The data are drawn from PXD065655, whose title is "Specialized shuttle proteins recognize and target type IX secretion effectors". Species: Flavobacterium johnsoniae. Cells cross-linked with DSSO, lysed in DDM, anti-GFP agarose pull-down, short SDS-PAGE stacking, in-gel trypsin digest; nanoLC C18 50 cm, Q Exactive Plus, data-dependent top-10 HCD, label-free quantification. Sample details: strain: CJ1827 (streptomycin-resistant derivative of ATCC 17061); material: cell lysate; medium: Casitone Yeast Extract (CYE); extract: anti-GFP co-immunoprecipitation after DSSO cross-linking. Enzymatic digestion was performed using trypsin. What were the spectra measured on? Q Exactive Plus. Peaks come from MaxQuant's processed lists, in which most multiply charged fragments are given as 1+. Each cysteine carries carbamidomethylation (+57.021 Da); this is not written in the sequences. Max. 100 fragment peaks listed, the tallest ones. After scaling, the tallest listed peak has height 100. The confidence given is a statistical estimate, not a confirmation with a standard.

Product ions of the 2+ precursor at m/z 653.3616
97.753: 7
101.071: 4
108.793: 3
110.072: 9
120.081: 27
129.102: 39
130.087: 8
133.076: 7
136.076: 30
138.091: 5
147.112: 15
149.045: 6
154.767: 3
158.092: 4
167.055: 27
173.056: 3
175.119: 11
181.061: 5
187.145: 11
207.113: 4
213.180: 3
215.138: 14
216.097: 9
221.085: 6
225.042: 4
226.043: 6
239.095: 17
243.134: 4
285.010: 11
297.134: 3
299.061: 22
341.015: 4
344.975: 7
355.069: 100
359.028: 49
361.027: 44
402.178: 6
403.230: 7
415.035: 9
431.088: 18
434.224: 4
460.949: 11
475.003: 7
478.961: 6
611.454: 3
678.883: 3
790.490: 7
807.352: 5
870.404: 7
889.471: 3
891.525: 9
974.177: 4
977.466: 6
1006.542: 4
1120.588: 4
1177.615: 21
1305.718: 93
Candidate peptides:
#1 KGNDTFIILER 0.90
Modified residues: none; Precursor error: -0.2 ppm; Intensity explained: 12%; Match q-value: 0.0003; Precursor neutral mass: 1304.709 Da; Stretches of unproven order: F6-I8, L9-E10
Peak annotations: 120.081 -> immonium F, 158.092 -> y1-NH3, 175.119 -> y1, 790.490 -> y6, 889.471 -> b8, 891.525 -> y7, 1006.542 -> y8, 1120.588 -> y9, 1177.615 -> y10